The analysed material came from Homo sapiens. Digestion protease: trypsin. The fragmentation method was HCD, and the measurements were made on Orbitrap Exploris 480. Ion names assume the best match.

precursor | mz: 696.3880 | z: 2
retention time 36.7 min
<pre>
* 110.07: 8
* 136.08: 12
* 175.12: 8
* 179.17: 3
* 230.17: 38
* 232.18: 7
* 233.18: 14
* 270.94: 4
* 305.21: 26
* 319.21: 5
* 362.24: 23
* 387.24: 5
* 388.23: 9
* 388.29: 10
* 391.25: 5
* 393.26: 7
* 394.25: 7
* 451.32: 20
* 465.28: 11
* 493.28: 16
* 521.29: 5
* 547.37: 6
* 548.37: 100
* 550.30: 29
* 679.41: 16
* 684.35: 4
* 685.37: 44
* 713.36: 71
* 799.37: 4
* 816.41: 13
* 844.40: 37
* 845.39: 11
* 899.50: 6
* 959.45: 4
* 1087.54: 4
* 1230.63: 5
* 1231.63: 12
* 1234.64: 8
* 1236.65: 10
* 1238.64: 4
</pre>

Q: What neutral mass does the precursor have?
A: It comes to 1390.761 Da, via (m/z − 1.00728) × 2.

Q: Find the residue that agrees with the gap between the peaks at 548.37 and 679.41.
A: Between the peaks lies a gap of 131.04, matching methionine (M), for which the residue mass is 131.04.

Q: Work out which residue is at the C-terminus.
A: The residue is lysine (K).

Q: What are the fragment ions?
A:
451.32  y(1)+
548.37  y(2)+
679.41  y(3)+
899.50  y(5)+
362.24  b(1)+
493.28  b(2)+
550.30  b(3)+
713.36  b(4)+
844.40  b(5)+
465.28  a(2)+
685.37  a(4)+
816.41  a(5)+
136.08  imm Y
305.21  whole tag

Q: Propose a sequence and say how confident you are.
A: [TMTpro]-GMGYMPK[TMTpro]
Estimated confidence: high

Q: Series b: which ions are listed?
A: b1, b2, b3, b4 and b5.

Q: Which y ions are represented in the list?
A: y1, y2, y3 and y5.